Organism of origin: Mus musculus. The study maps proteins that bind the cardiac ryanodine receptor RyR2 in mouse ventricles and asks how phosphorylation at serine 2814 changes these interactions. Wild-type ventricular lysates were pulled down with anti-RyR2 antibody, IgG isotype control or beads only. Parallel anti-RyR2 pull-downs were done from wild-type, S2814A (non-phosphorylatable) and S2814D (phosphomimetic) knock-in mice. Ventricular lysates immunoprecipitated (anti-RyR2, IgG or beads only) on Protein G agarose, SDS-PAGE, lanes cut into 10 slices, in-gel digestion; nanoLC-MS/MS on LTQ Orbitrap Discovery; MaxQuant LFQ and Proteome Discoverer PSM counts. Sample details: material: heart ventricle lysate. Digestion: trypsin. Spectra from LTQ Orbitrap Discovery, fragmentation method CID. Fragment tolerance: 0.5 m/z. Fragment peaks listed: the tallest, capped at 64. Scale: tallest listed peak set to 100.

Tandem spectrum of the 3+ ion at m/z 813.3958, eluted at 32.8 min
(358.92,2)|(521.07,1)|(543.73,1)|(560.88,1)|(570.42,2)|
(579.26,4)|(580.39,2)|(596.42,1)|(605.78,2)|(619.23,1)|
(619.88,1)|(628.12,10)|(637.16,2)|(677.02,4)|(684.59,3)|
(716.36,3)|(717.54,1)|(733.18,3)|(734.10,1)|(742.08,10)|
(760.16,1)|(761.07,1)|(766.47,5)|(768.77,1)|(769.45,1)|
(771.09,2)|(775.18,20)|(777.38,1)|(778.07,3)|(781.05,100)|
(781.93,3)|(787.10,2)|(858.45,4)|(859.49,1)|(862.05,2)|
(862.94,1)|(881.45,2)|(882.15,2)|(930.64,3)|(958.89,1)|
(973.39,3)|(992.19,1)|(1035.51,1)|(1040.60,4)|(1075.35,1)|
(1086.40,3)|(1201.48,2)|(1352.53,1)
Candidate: [+57.0215]-GESVM[+15.9949]VVPTLSEEEAKQC[+57.0215]FPK, very weak
Assignments: {"y11^2": 677.02, "y12^2 +L": 733.18, "b7": 775.18, "b9 +PT": 973.39, "b10 +L": 1086.40, "b13^2 +SEE": 716.36, "b14^2 +E": 781.05}